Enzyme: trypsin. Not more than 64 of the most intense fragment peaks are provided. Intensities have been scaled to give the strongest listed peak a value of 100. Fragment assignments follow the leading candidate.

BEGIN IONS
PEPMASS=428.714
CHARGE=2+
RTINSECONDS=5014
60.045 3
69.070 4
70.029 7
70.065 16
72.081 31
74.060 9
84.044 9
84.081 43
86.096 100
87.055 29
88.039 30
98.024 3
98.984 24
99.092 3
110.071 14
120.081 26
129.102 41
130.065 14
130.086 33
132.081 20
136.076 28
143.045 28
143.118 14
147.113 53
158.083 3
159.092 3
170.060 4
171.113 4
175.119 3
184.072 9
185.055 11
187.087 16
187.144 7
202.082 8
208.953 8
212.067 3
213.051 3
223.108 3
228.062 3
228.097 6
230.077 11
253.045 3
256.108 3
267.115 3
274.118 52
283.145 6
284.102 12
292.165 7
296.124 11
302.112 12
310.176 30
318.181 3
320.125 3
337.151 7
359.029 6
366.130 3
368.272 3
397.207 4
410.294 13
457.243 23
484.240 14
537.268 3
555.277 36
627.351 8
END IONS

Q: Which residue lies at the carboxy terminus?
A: Residue: lysine (K).

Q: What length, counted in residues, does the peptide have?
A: 7 amino acid residues.

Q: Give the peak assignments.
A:
84.081 → imm K-NH3
86.096 → imm L/I
87.055 → a1
88.039 → imm D
120.081 → imm F
129.102 → y1-H2O
130.086 → y1-NH3
136.076 → imm Y
147.113 → y1
202.082 → a2
212.067 → b2-H2O
213.051 → b2-NH3
230.077 → b2
292.165 → y2-H2O
310.176 → y2
318.181 → GIF internal
457.243 → y3
627.351 → y5

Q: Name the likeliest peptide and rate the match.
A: NDGIFYK (confidence 0.90)